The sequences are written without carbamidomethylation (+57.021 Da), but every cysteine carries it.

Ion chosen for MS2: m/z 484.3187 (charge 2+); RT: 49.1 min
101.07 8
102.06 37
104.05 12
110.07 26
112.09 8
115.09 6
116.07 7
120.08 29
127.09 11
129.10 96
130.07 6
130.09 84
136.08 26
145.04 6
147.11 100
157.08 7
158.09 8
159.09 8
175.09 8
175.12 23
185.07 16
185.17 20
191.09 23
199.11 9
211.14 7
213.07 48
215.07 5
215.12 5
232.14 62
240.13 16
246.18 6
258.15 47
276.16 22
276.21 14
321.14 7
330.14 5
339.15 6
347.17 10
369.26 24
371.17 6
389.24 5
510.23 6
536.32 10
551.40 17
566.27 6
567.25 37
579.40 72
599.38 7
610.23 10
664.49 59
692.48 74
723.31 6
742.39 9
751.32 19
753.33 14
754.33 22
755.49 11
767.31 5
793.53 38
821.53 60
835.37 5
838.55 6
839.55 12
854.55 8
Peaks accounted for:
  147.11 y1 +K
  276.16 y2 +E
  389.24 y3 +I
  599.38 y5 +PL
  755.49 y6 +R
  854.55 y7 +V
  369.26 b3 +LVR
  579.40 b5 +PL
  692.48 b6 +I
  821.53 b7 +E
  129.10 y1-H2O
  130.09 y1-NH3
  258.15 y2-H2O
  185.17 a2
  551.40 a5
  664.49 a6
  793.53 a7
  102.06 imm E
  112.09 imm R-NH3
Likeliest peptide: LVRPLIEK
Confidence in the match: 99%
Other contenders: none
Elemental formula: C45H82N12O11
Monoisotopic mass: 966.6226 Da
Intensity explained: 57%
Bond coverage: 6 of 7
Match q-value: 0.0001
Measured neutral mass: 966.623 Da
Order not fixed by the main ion series: P4-L5

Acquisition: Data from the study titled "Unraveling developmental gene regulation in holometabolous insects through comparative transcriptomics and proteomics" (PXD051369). organism=Bombyx mori. Recorded for this sample: material: whole animal; time: egg, freshly laid (white); stage: egg. Protein cleavage by trypsin. The spectra come from Orbitrap Exploris 480, and fragmentation was by HCD.